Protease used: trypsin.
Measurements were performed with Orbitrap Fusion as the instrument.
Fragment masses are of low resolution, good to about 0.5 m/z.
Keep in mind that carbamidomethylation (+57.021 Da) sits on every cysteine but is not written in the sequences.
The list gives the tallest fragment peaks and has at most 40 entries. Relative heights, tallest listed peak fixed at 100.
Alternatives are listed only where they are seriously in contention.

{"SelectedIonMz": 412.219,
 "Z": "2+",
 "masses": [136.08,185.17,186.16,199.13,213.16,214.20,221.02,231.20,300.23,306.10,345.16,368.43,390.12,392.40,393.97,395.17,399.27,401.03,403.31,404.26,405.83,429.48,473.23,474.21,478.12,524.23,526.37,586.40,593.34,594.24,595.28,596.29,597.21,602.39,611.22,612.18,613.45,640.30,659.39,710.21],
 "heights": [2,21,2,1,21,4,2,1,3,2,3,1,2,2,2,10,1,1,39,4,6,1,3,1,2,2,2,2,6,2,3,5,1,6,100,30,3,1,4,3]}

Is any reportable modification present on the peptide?
No.

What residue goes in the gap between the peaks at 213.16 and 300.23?
Observed difference: 87.07. Matching residue: serine (S). Residue mass: 87.03.

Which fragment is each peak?
y(3) +GYR 395.17; y(4) +E 524.23; y(5) +S 611.22; y(5)++ 306.10; b(2) +LV 213.16; b(3) +S 300.23; y(5)-H2O 593.34; a(2) 185.17; prec-H2O++ 403.31; imm Y 136.08; y(5) isotope 612.18

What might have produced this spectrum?
LVSEGYR
Probability: 90%
Next best: none in contention

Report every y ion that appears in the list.
y3, y4 and y5.

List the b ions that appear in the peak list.
b2 and b3.